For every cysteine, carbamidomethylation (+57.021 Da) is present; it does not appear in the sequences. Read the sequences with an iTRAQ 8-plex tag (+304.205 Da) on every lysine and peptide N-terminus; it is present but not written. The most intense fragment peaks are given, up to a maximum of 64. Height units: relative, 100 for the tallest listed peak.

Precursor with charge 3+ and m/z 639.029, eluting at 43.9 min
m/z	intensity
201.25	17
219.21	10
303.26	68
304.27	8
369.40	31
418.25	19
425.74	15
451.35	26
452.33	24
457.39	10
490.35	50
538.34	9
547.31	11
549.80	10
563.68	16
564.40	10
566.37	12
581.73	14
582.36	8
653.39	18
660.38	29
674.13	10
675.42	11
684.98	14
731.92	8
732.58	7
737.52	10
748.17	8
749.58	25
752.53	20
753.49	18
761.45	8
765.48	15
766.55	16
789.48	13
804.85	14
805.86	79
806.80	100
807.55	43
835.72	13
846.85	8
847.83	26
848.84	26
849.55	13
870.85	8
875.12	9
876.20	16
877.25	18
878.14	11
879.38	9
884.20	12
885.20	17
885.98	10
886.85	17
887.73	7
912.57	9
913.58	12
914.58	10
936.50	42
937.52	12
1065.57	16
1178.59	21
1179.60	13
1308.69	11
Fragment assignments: 303.26 y3 +GAR, 418.25 y4 +D, 547.31 y5 +E, 660.38 y6 +L, 789.48 y7 +E, 936.50 y8 +F, 1065.57 y9 +E, 1178.59 y10 +L, 737.52 b1 +K, 369.40 b1 2+, 490.35 b3 2+ +LE, 684.98 b6 2+ +FEL, 749.58 b7 2+ +E, 806.80 b8 2+ +D, 835.72 b9 2+ +G, 937.52 y8 M+1, 1179.60 y10 M+1
Sequences that fit:
1) KLEFELEDGAR (confidence 99%)
PTMs: only the fixed ones
Formula: C71[13C]14H139N21[15N]2O26
Monoisotopic mass: 1914.0672 Da
Backbone bonds with an ion: 9 of 10
Order taken from the database: A10-R11

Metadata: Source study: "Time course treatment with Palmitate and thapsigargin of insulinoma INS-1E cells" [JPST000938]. Source species: Rattus rattus. Experimental condition: material: INS-1E insulinoma cells; strain: INS-1E. Protein digestion was performed with trypsin. Spectra were acquired by CID fragmentation; the instrument was LTQ Orbitrap Velos. Fragments were measured at unit resolution, so match them within 0.5 m/z.